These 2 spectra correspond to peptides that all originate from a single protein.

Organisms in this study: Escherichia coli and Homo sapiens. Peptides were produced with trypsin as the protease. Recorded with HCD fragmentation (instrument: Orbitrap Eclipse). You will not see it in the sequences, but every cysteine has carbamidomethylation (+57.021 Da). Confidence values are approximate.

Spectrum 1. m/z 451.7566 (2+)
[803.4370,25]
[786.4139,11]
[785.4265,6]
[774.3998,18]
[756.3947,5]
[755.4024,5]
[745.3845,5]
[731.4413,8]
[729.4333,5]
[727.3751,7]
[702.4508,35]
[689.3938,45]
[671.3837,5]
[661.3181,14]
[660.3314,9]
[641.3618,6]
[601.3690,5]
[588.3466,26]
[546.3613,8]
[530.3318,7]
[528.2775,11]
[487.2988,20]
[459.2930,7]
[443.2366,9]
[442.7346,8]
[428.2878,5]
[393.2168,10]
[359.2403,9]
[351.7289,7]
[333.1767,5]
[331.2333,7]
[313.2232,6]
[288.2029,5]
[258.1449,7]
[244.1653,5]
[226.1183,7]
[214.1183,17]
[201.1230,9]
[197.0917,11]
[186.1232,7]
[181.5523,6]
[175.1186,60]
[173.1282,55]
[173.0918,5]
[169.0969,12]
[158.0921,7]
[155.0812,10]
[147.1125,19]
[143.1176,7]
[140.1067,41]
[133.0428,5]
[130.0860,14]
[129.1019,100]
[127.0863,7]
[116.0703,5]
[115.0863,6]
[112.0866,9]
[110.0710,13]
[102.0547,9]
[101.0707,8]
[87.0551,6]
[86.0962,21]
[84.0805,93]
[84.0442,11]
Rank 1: VNTTQK[Propionyl]R (90%)
Identified fragments: Q-NH3 immonium at 84.04; N immonium at 87.06; Q immonium at 101.07; R-NH3 immonium at 112.09; y1-NH3 at 158.09; y1 at 175.12; a2 at 186.12; b2-NH3 at 197.09; b2 at 214.12; y2 at 359.24; y6-H2O 2+ at 393.22; y3 at 487.30; y4 at 588.35; y5-H2O at 671.38; y5 at 689.39; y6-H2O at 785.43; y6-NH3 at 786.41; y6 at 803.44

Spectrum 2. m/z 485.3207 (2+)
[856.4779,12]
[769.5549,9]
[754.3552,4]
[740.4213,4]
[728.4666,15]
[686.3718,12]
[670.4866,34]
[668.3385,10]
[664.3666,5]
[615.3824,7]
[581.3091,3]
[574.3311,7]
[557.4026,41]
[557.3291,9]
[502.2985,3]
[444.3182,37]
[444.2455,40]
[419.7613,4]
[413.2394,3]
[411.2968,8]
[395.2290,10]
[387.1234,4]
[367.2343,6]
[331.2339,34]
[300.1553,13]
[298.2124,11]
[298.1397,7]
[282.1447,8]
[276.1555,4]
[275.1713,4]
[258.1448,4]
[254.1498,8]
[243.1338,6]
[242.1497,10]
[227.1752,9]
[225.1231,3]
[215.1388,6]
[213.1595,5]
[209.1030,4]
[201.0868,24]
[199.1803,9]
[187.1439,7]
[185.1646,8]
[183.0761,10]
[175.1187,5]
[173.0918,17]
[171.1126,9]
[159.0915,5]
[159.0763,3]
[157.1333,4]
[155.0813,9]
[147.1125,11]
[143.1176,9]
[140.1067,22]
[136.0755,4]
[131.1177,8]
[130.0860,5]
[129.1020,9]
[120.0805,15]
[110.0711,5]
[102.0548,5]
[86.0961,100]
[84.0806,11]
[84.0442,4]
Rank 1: EAVLLLK[Propionyl]K (90%)
Identified fragments: E-H2O immonium at 84.04; K-NH3 immonium at 84.08; L/I immonium at 86.10; a1 at 102.05; y1-H2O at 129.10; y1-NH3 at 130.09; int(AV-CO) at 143.12; y1 at 147.11; int(AV) at 171.11; a2 at 173.09; b2-H2O at 183.08; int(VL-CO) at 185.16; int(LL-CO) at 199.18; b2 at 201.09; int(VL) at 213.16; int(LL) at 227.18; b3-H2O at 282.14; int(LK[Propionyl]) at 298.21; b3 at 300.16; y2 at 331.23; b4-H2O at 395.23; int(LLK[Propionyl]) at 411.30; b4 at 413.24; y3 at 444.32; y4 at 557.40; y5 at 670.49; y6 at 769.55

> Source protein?
Large ribosomal subunit protein uL4 (RPL4, P36578, Homo sapiens).

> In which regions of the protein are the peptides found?
VNTTQKR (115-121), EAVLLLKK (166-173).

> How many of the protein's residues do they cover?
Coverage 4% (15/427 residues).